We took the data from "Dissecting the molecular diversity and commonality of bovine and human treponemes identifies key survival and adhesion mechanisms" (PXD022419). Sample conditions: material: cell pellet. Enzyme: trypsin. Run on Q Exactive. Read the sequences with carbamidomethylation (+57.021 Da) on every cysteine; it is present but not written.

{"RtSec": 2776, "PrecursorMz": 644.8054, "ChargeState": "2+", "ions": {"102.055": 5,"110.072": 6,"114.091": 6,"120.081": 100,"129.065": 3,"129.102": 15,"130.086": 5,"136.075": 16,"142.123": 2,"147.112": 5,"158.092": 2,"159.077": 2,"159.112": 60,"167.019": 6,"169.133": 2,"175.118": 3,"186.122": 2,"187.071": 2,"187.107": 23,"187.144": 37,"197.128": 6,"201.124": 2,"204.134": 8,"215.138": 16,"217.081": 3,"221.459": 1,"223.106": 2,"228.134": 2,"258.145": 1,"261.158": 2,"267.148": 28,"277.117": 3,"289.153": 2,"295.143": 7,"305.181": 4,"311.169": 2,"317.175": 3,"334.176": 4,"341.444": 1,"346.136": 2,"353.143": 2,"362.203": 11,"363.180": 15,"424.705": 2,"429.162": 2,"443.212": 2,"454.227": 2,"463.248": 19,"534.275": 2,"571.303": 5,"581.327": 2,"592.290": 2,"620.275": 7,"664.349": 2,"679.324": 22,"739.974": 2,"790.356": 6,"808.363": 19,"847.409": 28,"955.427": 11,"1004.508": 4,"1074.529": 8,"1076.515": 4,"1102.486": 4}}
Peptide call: SVFFESETGTGK
Estimated probability: 0.99
Other candidates: nothing close
PTMs: none
Elemental formula: C57H85N13O21
Backbone bonds with an ion: 10 of 11
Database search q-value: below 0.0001
Fragment annotation:
120.081,imm. F
159.112,a2
267.148,internal FF-CO
187.107,b2
679.324,y7
808.363,y8
463.248,y5
129.102,y1-H2O
362.203,y4
955.427,y9
204.134,y2
295.143,internal FF
790.356,y8-H2O
147.112,y1
130.086,y1-NH3
102.055,imm. E
305.181,y3
1102.486,y10
334.176,b3
217.081,internal ES
277.117,internal FE
592.290,y6
159.077,internal TG
186.122,y2-H2O